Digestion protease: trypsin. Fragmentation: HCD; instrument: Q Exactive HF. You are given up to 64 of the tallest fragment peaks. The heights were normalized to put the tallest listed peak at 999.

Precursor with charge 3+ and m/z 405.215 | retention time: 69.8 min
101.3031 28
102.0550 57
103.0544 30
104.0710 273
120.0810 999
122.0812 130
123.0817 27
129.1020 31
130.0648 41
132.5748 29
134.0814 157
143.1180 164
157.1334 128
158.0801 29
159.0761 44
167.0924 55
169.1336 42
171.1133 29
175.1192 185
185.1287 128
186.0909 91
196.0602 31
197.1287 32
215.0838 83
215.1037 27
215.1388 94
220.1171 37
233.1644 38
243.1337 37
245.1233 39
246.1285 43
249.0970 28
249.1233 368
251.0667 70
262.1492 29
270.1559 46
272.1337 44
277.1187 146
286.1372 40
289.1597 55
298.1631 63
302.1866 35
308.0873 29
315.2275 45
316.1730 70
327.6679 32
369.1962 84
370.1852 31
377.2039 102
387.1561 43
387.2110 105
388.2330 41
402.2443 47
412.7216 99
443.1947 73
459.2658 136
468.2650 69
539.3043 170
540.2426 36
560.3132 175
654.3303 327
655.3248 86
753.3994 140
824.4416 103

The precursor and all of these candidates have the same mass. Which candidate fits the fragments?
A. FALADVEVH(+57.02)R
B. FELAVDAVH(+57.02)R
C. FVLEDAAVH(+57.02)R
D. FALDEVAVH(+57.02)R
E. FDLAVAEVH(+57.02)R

Answer B: FELAVDAVH(+57.02)R. The counts of b and y ions that match are 3 for A, 13 for B, 5 for C, 5 for D and 3 for E.

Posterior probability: 0.90
Assigned peaks: 102.0550: Imm-E, 120.0810: Imm-F, 143.1180: internal AV-CO, 157.1334: internal LA-CO, 171.1133: internal AV, 175.1192: y1, 185.1287: internal LA, 215.1037: internal VD, 215.1388: internal EL-CO, 243.1337: internal EL, 249.1233: a2, 270.1559: y4²⁺, 277.1187: b2, 286.1372: internal AVD, 327.6679: y5²⁺, 369.1962: y2, 377.2039: y6²⁺, 412.7216: y7²⁺, 468.2650: y3, 539.3043: y4, 560.3132: b5, 654.3303: y5, 753.3994: y6, 824.4416: y7